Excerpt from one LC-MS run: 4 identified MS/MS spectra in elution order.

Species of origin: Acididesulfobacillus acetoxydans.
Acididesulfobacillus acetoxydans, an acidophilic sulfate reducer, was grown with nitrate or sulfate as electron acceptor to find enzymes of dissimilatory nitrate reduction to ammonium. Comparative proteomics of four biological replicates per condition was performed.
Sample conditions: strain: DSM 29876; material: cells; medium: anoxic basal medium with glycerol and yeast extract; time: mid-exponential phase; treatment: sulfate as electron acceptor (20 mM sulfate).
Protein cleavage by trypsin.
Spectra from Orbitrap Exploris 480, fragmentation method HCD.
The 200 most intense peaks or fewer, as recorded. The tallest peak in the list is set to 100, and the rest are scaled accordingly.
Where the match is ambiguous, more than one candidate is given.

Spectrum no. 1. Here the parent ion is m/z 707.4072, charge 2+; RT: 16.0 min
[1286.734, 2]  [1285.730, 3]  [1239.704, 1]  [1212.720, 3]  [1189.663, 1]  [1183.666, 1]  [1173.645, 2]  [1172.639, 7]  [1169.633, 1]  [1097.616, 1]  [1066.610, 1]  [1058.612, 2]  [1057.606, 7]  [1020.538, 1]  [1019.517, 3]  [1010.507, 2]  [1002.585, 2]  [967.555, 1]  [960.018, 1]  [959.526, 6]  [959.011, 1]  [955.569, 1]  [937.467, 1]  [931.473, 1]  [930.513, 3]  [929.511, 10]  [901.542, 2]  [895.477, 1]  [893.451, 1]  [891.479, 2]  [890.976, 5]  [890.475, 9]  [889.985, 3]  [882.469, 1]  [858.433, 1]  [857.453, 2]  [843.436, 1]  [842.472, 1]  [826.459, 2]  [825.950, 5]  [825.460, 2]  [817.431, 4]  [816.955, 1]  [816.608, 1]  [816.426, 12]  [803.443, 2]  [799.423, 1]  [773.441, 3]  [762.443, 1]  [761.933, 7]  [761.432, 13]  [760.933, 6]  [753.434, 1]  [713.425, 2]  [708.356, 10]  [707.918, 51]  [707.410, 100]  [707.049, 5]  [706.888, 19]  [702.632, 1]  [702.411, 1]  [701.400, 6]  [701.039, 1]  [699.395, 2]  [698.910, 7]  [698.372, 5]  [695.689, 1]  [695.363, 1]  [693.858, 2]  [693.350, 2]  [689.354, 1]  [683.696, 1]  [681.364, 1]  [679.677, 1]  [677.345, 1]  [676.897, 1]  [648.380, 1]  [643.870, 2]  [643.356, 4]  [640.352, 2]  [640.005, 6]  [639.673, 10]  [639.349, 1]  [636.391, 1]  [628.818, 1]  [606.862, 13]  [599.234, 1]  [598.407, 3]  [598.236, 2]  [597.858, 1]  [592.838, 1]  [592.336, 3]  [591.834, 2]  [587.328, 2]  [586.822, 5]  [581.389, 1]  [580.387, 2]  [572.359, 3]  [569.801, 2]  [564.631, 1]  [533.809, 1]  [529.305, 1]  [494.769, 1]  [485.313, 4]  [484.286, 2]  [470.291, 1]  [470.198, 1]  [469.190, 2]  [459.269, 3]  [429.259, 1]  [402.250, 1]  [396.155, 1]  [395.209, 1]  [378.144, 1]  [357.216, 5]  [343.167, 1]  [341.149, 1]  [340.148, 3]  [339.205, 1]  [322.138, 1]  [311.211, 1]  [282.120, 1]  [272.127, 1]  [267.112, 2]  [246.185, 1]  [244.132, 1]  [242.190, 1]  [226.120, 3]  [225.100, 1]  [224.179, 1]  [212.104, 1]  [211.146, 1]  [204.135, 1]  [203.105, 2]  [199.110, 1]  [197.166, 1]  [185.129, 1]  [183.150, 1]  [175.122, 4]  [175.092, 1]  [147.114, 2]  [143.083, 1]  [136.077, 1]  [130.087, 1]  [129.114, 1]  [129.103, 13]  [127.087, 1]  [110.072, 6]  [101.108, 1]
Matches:
- KLDKIDELGGAVR | secure, 99%
PTMs: none | Share of listed intensity explained: 48% | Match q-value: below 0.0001 | Protein: Methylmalonyl-CoA mutase (DEACI_2477, A0A8S0W3L3) | Observed mass: 1412.800 Da
Peak annotations:
101.108 → a1
129.114 → Imm-R
175.122 → y1
224.179 → b2-H2O
242.190 → b2
339.205 → b3-H2O
357.216 → b3
402.250 → y4
459.269 → y5
485.313 → b4
529.305 → y10²⁺
572.359 → y6
580.387 → b5-H2O
581.389 → b5-H2O isotope
586.822 → y11²⁺
587.328 → y11²⁺ isotope
643.356 → y12²⁺
701.400 → y7
707.410 → p²⁺
707.918 → p²⁺ isotope
713.425 → b6
816.426 → y8
817.431 → y8 isotope
842.472 → b7
929.511 → y9
930.513 → y9 isotope
1057.606 → y10
1058.612 → y10 isotope
1172.639 → y11
1173.645 → y11 isotope
1239.704 → b12
1285.730 → y12
1286.734 → y12 isotope

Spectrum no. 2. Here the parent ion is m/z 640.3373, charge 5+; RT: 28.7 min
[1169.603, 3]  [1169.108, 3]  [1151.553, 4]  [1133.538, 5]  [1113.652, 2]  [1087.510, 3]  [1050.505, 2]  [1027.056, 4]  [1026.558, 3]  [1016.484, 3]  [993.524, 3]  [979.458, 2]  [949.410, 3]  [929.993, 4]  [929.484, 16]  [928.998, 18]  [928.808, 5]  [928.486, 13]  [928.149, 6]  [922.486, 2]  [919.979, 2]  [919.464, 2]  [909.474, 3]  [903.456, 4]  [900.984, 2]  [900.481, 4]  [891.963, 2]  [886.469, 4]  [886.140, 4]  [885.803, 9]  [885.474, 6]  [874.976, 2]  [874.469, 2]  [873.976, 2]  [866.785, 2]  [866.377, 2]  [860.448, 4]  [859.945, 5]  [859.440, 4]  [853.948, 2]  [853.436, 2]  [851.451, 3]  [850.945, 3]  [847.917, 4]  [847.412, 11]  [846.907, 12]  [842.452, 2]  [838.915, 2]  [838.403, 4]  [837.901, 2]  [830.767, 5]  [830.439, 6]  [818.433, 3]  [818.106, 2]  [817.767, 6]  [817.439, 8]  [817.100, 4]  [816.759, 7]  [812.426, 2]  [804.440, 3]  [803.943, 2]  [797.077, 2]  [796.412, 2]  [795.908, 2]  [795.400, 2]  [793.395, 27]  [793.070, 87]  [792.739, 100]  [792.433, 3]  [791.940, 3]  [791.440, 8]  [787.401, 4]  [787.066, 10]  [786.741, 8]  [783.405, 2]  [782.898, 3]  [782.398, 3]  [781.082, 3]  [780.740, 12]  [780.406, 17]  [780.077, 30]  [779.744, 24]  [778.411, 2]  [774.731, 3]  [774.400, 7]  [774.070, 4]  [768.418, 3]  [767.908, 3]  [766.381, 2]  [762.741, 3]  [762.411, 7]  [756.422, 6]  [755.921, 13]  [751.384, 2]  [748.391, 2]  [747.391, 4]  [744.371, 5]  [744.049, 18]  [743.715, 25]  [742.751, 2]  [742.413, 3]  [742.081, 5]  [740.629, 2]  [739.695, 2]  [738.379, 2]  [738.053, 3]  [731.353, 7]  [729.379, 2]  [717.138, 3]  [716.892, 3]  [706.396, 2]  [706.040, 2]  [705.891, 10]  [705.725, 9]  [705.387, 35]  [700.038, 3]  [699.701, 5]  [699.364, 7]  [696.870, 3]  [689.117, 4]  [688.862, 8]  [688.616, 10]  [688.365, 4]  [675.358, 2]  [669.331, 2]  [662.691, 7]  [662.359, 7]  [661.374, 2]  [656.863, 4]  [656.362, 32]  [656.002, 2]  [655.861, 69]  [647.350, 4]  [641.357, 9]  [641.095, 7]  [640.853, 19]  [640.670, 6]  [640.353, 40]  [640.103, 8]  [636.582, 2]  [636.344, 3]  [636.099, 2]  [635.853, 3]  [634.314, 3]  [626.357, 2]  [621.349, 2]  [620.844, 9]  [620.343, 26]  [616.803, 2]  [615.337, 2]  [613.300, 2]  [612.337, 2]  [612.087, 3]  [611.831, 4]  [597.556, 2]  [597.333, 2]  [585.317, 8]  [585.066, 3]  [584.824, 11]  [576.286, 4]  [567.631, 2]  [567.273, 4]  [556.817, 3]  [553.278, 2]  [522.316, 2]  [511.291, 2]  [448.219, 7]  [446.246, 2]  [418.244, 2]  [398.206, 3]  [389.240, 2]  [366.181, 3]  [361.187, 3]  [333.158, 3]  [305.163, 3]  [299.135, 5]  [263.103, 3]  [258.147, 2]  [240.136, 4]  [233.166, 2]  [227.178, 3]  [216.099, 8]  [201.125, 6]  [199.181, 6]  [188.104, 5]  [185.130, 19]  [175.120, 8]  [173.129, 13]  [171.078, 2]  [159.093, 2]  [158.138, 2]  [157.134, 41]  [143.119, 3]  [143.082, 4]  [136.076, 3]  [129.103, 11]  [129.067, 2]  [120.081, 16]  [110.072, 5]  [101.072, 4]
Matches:
- NTTVGAGFLPAHLRPIAGSLHANGNPWSGER | probable, 90%
PTMs: none | Share of listed intensity explained: 16% | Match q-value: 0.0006 | Protein: 4Fe-4S ferredoxin-type, iron-sulphur binding domain protein (DEACI_0458, A0A8S0W6G6) | Observed mass: 3196.650 Da
Peak annotations:
110.072 → Imm-H
120.081 → Imm-F
159.093 → Imm-W
175.120 → y1
188.104 → a2
216.099 → b2
299.135 → b3-H2O
361.187 → y3
366.181 → y6²⁺
398.206 → b4-H2O
448.219 → y4
669.331 → y12²⁺
731.353 → y6
747.391 → y21³⁺
779.744 → y22³⁺
780.077 → y22³⁺ isotope
780.406 → y22³⁺ 2nd isotope
780.740 → y22³⁺ 3rd isotope
817.439 → y23³⁺
817.767 → y23³⁺ isotope
818.106 → y23³⁺ 2nd isotope
885.474 → y25³⁺
885.803 → y25³⁺ isotope
886.140 → y25³⁺ 2nd isotope
886.469 → y25³⁺ 3rd isotope
922.486 → b19-NH3²⁺
928.149 → y27³⁺
928.486 → y27³⁺ isotope
1087.510 → y10
1169.108 → y22²⁺
1169.603 → y22²⁺ isotope

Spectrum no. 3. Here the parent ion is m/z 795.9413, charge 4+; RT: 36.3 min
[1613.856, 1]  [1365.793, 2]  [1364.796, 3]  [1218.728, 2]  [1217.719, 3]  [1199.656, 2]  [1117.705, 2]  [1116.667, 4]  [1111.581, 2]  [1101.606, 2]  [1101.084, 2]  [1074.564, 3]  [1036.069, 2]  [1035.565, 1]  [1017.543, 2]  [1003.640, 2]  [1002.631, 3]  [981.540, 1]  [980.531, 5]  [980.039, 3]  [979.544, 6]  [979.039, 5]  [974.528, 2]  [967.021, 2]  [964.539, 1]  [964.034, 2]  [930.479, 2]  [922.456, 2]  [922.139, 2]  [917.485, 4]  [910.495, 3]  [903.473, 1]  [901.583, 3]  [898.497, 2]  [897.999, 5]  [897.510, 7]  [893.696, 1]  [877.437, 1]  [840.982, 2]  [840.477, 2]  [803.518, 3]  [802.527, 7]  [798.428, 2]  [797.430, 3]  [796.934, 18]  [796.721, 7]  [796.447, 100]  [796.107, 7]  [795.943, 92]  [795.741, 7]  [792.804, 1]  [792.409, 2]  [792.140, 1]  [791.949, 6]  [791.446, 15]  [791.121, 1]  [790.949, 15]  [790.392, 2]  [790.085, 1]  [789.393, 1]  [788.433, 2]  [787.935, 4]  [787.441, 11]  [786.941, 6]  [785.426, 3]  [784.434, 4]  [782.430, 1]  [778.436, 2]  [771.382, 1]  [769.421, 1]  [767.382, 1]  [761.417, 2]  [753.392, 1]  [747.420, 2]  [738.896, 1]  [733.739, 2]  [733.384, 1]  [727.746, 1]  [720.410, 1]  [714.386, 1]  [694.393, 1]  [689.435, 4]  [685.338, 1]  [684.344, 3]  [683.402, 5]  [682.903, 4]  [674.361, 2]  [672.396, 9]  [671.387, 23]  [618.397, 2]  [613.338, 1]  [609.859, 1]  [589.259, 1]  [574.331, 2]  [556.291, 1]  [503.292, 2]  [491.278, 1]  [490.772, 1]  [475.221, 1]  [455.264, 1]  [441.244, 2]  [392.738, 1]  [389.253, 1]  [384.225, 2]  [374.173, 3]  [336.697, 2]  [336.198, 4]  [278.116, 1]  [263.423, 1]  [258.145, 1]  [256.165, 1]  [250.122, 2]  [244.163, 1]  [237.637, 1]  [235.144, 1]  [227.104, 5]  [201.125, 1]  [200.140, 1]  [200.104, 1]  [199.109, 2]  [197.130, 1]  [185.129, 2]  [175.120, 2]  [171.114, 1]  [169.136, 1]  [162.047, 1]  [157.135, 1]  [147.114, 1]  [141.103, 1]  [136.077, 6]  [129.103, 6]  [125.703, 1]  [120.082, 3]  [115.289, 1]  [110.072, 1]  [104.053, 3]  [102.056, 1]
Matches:
- ALAQATDLPVMLYNVPGRTSANLLPATVQR | secure, 99%
PTMs: none | Share of listed intensity explained: 25% | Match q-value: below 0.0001 | Protein: 4-hydroxy-tetrahydrodipicolinate synthase (dapA, A0A8S0X6H2) | Observed mass: 3179.736 Da
Peak annotations:
104.053 → Imm-M
136.077 → Imm-Y
157.135 → a2
175.120 → y1
185.129 → b2
256.165 → b3
336.198 → y6²⁺
336.697 → y6²⁺ isotope
384.225 → b4
392.738 → y7²⁺
455.264 → b5
503.292 → y4
574.331 → y5
671.387 → y6
672.396 → y6 isotope
767.382 → b8-NH3
782.430 → y15-NH3²⁺
784.434 → b8
790.949 → y15²⁺
791.446 → y15²⁺ isotope
791.949 → y15²⁺ 2nd isotope
840.477 → y16²⁺
840.982 → y16²⁺ isotope
897.510 → y17²⁺
979.039 → y18²⁺
979.544 → y18²⁺ isotope
980.039 → y18²⁺ 2nd isotope
980.531 → b10
981.540 → b10 isotope
1035.565 → y19²⁺
1036.069 → y19²⁺ isotope
1101.084 → y20²⁺
1111.581 → b11

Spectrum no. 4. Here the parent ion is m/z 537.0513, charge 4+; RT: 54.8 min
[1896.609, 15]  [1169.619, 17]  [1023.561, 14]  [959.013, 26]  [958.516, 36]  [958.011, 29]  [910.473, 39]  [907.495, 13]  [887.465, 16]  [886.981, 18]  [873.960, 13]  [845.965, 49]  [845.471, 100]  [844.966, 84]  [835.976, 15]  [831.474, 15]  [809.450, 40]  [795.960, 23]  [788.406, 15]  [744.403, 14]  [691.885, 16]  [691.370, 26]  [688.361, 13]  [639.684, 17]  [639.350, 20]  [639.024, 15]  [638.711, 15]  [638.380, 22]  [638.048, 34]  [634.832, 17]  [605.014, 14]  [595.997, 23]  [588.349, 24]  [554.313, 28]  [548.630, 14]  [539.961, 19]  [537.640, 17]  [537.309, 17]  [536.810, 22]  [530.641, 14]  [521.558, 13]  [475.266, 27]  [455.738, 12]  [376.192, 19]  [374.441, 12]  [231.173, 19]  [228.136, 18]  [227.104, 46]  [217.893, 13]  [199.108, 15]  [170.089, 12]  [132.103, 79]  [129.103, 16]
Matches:
- ELRDRDFMKIISLAPEVI | probable, 90%
PTMs: none | Share of listed intensity explained: 43% | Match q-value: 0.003 | Protein: Large ribosomal subunit protein uL14 (rplN, A0A8S0WWB0) | Observed mass: 2144.176 Da
Peak annotations:
132.103 → y1
231.173 → y2
539.961 → b13³⁺
595.997 → b15³⁺
639.024 → b16³⁺
744.403 → b12-NH3²⁺
809.450 → b13²⁺
835.976 → b14-H2O²⁺
844.966 → b14²⁺
845.471 → b14²⁺ isotope
845.965 → b14²⁺ 2nd isotope
958.011 → b16²⁺
958.516 → b16²⁺ isotope
959.013 → b16²⁺ 2nd isotope